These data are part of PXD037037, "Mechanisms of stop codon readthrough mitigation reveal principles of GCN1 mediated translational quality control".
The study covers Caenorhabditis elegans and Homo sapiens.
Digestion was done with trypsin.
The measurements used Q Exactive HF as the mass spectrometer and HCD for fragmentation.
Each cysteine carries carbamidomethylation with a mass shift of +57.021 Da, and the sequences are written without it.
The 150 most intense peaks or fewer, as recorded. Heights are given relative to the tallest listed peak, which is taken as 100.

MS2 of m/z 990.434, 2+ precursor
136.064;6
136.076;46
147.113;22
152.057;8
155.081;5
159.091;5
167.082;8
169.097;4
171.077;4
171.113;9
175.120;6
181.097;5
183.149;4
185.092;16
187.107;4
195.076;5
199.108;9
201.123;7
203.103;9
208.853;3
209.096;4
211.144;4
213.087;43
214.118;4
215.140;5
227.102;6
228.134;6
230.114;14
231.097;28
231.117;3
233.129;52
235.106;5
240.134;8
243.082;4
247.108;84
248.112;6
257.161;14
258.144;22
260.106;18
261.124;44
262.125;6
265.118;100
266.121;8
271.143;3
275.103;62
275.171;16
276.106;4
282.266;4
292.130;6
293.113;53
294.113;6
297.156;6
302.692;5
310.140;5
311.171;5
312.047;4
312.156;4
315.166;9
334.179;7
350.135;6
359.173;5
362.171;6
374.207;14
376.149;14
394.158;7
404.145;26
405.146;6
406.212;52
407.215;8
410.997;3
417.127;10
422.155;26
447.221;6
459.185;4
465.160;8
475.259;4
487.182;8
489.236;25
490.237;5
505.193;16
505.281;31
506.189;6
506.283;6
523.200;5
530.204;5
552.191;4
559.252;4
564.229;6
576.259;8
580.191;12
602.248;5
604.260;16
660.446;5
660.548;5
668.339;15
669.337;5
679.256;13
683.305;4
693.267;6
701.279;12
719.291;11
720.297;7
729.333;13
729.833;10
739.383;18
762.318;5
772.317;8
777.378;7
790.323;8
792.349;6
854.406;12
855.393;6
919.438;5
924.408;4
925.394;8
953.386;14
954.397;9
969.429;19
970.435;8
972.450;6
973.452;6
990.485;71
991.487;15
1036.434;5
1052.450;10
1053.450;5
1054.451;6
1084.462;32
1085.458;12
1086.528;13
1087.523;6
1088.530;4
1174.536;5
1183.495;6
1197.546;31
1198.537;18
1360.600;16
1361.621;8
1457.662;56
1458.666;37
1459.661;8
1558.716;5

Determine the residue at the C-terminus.
That is lysine (K).

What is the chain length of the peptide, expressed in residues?
The peptide is 16 residues long.

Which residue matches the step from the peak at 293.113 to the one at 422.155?
They sit 129.042 apart, and that matches glutamate (E) (residue mass 129.043).

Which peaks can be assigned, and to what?
y1 at 147.11 | y2 at 275.17 | y3 at 406.21 | y4 at 505.28 | y5 at 668.34 | y6 at 739.38 | y7 at 854.41 | y8 at 969.43 | y9 at 1084.46 | y10 at 1197.55 | y11 at 1360.60 | y12 at 1457.66 | y12^2+ at 729.33 | y13 at 1558.72 | b2 at 293.11 | b3 at 422.16 | b4 at 523.20 | y2-H2O at 257.16 | y2-NH3 at 258.14 | b2-H2O at 275.10 | b3-H2O at 404.15 | b4-H2O at 505.19 | b5-H2O at 602.25 | a2 at 265.12 | a3 at 394.16 | TP-CO internal at 171.11 | TP-H2O internal at 181.10 | TP internal at 199.11 | ET-CO internal at 203.10 | ET-H2O internal at 213.09 | ET internal at 231.10 | VM internal at 231.12 | PY-CO internal at 233.13 | AY internal at 235.11 | MQ internal at 260.11 | PY internal at 261.12 | AYV internal at 334.18 | DAY internal at 350.14 | VMQ internal at 359.17 | TPY internal at 362.17 | PYL internal at 374.21 | DDDA internal at 417.13 | DDAY internal at 465.16 | PYLD internal at 489.24 | PYLDD internal at 604.26 | PYLDDD internal at 719.29 | imm(Y) at 136.08 | PY internal iso1 at 262.13 | a2 iso1 at 266.12 | b2-H2O iso1 at 276.11 | b2 iso1 at 294.11 | b3-H2O iso1 at 405.15 | y3 iso1 at 407.22 | PYLD internal iso1 at 490.24 | y4 iso1 at 506.28 | y5 iso1 at 669.34 | PYLDDD internal iso1 at 720.30 | y12^2+ iso1 at 729.83 | y8 iso1 at 970.44 | y9 iso1 at 1085.46 | y12 iso1 at 1458.67 | y12 iso2 at 1459.66

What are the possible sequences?
EYETPYLDDDAYVMQK
P(correct): 99%
Alternative assignments: none in contention

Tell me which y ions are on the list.
y1, y2, y3, y4, y5, y6, y7, y8, y9, y10, y11, y12 and y13.

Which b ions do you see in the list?
b2, b3 and b4.

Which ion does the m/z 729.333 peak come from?
Assignment for m/z 729.333: y12^2+, i.e. the last 12 residues (PYLDDDAYVMQK), charge 2+.

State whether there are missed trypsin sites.
It has none.